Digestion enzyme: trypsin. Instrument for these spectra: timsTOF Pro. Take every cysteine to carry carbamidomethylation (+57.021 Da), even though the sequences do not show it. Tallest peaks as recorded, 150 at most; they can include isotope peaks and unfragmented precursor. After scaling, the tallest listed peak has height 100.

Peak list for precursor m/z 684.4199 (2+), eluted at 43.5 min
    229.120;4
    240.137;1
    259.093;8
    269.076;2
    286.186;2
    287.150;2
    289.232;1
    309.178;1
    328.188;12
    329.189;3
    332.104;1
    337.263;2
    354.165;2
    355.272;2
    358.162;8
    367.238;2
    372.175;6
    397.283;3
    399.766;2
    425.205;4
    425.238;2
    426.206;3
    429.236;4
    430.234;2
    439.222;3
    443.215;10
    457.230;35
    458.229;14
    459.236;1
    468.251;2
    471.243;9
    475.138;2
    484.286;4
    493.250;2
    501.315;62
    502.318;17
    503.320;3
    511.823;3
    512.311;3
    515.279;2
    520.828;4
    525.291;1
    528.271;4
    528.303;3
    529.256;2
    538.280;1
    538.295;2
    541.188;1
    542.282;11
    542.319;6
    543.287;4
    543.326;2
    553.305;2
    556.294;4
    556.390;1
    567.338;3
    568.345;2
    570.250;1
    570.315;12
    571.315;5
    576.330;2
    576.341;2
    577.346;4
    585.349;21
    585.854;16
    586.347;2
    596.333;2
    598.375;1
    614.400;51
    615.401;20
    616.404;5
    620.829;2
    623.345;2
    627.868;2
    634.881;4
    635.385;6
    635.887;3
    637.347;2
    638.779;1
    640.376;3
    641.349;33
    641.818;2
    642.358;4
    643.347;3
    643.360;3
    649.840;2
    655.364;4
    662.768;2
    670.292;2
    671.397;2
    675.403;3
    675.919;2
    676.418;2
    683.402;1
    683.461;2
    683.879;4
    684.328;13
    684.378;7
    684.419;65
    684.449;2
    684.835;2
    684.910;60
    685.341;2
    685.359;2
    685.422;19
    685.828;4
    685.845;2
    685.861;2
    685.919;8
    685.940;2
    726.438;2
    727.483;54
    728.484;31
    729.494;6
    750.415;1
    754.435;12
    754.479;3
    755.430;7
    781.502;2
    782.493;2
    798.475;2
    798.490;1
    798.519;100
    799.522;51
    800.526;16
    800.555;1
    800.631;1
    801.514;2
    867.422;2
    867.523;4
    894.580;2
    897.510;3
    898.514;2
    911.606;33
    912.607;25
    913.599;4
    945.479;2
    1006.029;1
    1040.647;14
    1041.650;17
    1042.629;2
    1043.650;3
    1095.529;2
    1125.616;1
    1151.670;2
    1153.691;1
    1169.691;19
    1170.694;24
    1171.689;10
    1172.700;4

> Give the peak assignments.
y_4	501.32
y_5 +I	614.40
y_6 +I	727.48
y_7 +A	798.52
y_7^2	399.77
y_8 +I	911.61
y_9 +E	1040.65
y_9^2	520.83
y_10 +E	1169.69
y_10^2	585.35
y_11^2 +V	634.88
b_3 +VVE	328.19
b_4 +E	457.23
b_5 +I	570.32
b_6 +A	641.35
b_7 +I	754.44
b_8 +I	867.52
y_2-17	286.19
y_4-17	484.29
y_7-17	781.50
y_8-17	894.58
y_9-18^2	511.82
y_9-17^2	512.31
y_10-18	1151.67
y_10-18^2	576.34
b_4-18	439.22
b_6-18	623.35
a_4	429.24
a_5	542.32
a_7	726.44
precursor^2	684.42
internal-VE	229.12
internal-EE	259.09
internal-EEI-18	354.17
internal-VEE	358.16
internal-EEI	372.18
internal-EEIA	443.22
internal-VEEI	471.24
b_3 iso1	329.19
b_4 iso1	458.23
b_4 iso2	459.24
y_4 iso1	502.32
y_4 iso2	503.32
a_5 iso1	543.33
b_5 iso1	571.32
y_10^2 iso1	585.85
y_5 iso1	615.40
y_5 iso2	616.40
y_11^2 iso1	635.39
y_11^2 iso2	635.89
b_6 iso1	642.36
b_6 iso2	643.36
y_6 iso1	728.48
y_7 iso1	799.52
y_7 iso2	800.53
y_8 iso1	912.61
y_9 iso1	1041.65
y_10 iso1	1170.69
y_10 iso2	1171.69
y_10 iso3	1172.70

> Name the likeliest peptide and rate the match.
VVEEIAIIPTKR
Conf.: near certain, 99%
Also possible: none

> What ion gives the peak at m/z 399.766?
That peak, m/z 399.766, is y_7^2: the last 7 residues (AIIPTKR), charge 2+.